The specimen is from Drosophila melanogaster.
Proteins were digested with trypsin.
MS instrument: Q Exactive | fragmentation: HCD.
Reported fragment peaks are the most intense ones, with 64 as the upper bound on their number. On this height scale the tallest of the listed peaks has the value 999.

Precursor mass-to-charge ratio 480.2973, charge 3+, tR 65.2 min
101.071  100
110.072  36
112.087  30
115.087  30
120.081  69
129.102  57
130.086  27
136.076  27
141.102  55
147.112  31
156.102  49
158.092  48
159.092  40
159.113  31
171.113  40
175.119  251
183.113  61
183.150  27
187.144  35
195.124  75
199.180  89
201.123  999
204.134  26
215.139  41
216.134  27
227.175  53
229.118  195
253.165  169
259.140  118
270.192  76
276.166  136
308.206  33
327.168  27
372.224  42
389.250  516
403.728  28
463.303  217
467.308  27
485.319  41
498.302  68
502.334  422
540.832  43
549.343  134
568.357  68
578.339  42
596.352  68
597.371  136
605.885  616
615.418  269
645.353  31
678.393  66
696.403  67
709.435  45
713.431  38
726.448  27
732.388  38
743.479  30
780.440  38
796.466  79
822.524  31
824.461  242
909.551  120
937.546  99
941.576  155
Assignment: DLLRPTQLIITR - 0.99
PTMs: none
Monoisotopic mass: 1437.8667 Da
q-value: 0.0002
Species: Drosophila melanogaster
Residues whose order the peaks leave open: D1-L2, P5-T6
Marked peaks: 175.12 y1 | 276.17 y2 | 389.25 y3 | 502.33 y4 | 615.42 y5 | 743.48 y6 | 941.58 y8 | 549.34 y9++ | 605.89 y10++ | 229.12 b2 | 498.30 b4 | 696.40 b6 | 824.46 b7 | 937.55 b8 | 158.09 y1-NH3 | 259.14 y2-NH3 | 372.22 y3-NH3 | 726.45 y6-NH3 | 540.83 y9-NH3++ | 597.37 y10-NH3++ | 678.39 b6-H2O | 403.73 b7-H2O++ | 201.12 a2 | 796.47 a7 | 909.55 a8 | 187.14 internal IT-CO | 199.18 internal LL-CO | 215.14 internal IT | 227.18 internal LL | 270.19 internal LR | 327.17 internal PTQ | 101.07 immonium Q | 112.09 immonium R-NH3